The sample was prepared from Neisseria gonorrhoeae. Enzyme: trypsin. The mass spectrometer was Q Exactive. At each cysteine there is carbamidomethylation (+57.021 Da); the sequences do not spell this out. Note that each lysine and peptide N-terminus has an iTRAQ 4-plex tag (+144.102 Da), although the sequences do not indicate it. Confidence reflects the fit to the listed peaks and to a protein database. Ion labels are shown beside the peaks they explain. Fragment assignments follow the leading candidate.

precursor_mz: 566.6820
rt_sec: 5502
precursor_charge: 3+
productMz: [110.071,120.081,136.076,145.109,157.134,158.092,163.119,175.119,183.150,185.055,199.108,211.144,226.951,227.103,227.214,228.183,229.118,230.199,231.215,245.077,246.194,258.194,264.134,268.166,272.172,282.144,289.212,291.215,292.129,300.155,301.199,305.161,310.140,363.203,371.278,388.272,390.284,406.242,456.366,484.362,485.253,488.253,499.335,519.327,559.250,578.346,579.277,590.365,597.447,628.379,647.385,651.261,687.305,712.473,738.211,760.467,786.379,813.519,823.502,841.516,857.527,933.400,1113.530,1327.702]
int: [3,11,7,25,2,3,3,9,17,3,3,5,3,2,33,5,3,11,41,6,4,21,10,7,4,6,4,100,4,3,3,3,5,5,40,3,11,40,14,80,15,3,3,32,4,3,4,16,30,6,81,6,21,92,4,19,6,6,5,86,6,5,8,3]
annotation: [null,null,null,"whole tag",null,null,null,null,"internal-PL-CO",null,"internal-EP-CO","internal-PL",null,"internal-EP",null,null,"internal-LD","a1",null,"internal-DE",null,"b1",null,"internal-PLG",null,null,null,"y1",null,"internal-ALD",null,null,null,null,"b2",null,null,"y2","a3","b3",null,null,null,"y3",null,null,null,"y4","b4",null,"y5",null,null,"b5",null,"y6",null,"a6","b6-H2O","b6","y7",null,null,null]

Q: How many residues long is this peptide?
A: Peptide length = 13 residues.

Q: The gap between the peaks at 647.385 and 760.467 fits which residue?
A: A difference of 113.082 is observed; it matches leucine or isoleucine (L/I), residue mass 113.084.

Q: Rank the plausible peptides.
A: ILLLDEPLGALDK
P(correct): 99%

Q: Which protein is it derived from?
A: Spermidine/putrescine import ATP-binding protein PotA (potA, A0AAQ1E1T5), residues 163 to 175; the same sequence is also encoded elsewhere (other genes: 1).

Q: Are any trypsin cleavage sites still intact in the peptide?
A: None.

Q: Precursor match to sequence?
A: The m/z calculates to 566.6812, so the error is +1.4 ppm.